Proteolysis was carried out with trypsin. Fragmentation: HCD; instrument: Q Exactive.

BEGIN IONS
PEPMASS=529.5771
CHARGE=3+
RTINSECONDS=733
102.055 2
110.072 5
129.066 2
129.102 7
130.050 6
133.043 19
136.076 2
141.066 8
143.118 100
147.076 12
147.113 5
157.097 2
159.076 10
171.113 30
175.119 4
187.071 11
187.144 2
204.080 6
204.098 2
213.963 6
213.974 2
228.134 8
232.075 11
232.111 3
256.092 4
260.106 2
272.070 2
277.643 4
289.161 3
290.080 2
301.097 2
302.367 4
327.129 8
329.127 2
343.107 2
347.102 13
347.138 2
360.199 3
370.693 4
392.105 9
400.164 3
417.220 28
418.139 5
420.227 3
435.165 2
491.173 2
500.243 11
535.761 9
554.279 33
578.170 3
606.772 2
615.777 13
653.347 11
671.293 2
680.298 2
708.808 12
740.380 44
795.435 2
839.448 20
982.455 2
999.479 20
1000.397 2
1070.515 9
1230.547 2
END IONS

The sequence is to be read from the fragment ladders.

A precursor at m/z 529.5771 with charge 3+ means a neutral mass of 1585.709 Da.

y series, C-terminal end first, starting from the mass of water plus a proton (19.018):
y1 175.119: +156.101 = R
y2 289.161: +114.042 = N
y3 360.199: +71.038 = A
y4 417.220: +57.021 = G
y5 554.279: +137.059 = H
y6 653.347: +99.068 = V
y7 740.380: +87.033 = S
y8 839.448: +99.068 = V
y9 999.479: +160.031 = C(+57.02)
y10 1070.515: +71.036 = A
y11 1230.547: +160.032 = C(+57.02)
Intact peptide (MH+) less the final y ion: 356.17 = unidentified residues

b ladder from the N-terminus, baseline proton = 1.007:
b2 171.113: +170.106 = perhaps A + V, or G + L/I (order unknown)
b3 228.134: +57.021 = G

From b 228.134, y 1230.547 and the neutral mass: 129.04 = E

Putting the steps together: [170.106 Da]GEC(+57.02)AC(+57.02)VSVHGANR. This is not a full sequence.

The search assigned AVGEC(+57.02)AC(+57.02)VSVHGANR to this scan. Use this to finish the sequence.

Gap 170.106 -> AV (170.106)
Whole peptide: calculated 1585.709 Da, measured 1585.709.

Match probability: 99%
Peaks accounted for:
ion	m/z
imm. E	102.055
imm. H	110.072
int(GA)	129.066
int(VG-CO)	129.102
imm. C(cam)	133.043
a2+	143.118
int(VG)	157.097
int(GE-CO)	159.076
b2+	171.113
y1+	175.119
int(GE)	187.071
int(C(+57.02)A-CO)	204.080
b3+	228.134
int(C(+57.02)A)	232.075
int(C(+57.02)V-CO)	232.111
int(C(+57.02)V)	260.106
int(EC(+57.02)-H2O)	272.070
y5++	277.643
y2+	289.161
int(EC(+57.02))	290.080
int(C(+57.02)VS-H2O)	329.127
int(GEC(+57.02))	347.102
int(C(+57.02)VS)	347.138
y3+	360.199
y7++	370.693
int(C(+57.02)AC(+57.02))	392.105
y4+	417.220
int(GEC(+57.02)A)	418.139
y8++	420.227
int(C(+57.02)AC(+57.02)V)	491.173
y9++	500.243
y10++	535.761
y5+	554.279
y11-H2O++	606.772
y11++	615.777
y6+	653.347
y12-H2O++	671.293
y12++	680.298
y13++	708.808
y7+	740.380
y8+	839.448
y9-NH3+	982.455
y9+	999.479
y10+	1070.515
y11+	1230.547